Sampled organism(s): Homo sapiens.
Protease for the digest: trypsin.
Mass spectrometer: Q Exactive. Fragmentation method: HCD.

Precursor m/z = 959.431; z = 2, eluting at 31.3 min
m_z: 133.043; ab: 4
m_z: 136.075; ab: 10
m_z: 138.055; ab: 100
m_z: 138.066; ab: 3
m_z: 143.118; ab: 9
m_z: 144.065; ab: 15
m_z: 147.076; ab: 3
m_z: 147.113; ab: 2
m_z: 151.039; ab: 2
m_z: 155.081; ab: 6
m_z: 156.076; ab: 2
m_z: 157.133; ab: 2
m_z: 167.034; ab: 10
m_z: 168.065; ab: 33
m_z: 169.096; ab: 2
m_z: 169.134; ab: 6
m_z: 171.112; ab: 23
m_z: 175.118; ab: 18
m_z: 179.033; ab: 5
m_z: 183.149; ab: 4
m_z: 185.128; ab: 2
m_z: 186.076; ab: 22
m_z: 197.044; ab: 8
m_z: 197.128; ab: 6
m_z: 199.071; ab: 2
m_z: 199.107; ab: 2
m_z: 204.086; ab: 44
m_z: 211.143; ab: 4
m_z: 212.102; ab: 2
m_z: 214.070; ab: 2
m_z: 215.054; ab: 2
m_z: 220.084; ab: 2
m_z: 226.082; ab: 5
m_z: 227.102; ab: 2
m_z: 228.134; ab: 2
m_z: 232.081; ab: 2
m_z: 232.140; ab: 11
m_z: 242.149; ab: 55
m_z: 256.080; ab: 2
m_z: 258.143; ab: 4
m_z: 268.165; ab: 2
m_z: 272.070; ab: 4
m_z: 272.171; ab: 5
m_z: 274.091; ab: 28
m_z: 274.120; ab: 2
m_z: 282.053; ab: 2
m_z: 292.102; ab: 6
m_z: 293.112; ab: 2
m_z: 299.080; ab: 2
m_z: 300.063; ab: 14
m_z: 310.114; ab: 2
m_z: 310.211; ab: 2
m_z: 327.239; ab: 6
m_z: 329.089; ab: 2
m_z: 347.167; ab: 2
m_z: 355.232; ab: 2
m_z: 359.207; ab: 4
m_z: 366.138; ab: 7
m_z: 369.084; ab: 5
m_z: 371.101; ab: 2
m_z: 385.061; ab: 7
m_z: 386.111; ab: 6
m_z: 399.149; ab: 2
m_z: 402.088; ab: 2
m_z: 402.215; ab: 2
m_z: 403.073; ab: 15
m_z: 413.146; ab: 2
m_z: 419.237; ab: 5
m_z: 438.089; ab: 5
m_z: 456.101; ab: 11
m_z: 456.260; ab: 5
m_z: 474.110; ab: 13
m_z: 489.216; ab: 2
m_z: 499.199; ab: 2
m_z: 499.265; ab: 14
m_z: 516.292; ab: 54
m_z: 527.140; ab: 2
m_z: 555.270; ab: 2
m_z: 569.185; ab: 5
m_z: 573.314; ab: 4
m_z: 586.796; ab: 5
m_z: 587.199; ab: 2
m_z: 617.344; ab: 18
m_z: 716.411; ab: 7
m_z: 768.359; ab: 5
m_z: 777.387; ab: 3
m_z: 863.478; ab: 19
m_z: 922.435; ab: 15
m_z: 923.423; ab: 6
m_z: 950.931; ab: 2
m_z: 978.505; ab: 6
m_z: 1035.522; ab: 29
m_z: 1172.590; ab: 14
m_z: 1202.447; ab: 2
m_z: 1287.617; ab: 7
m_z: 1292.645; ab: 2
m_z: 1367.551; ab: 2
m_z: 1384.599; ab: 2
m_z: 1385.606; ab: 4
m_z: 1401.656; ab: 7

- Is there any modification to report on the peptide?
  No reportable modification.

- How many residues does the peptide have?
  Peptide length = 17 residues.

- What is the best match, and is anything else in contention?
  ENCGLNDHGDFVTPPFR (0.99)

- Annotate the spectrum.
  175.118  y1 +R
419.237  y3 +PF
516.292  y4 +P
617.344  y5 +T
716.411  y6 +V
863.478  y7 +F
978.505  y8 +D
1035.522  y9 +G
1172.590  y10 +H
586.796  y10²⁺
1287.617  y11 +D
1401.656  y12 +N
1202.447  b11
402.215  y3-NH3
499.265  y4-NH3
777.387  y14-H2O²⁺
226.082  b2-H2O
329.089  b3-H2O
386.111  b4-H2O
499.199  b5-H2O
950.931  prec-NH3²⁺
274.120  int(CGL)
310.114  int(DHG)

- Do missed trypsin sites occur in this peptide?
  There are none.

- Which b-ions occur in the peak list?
  b11.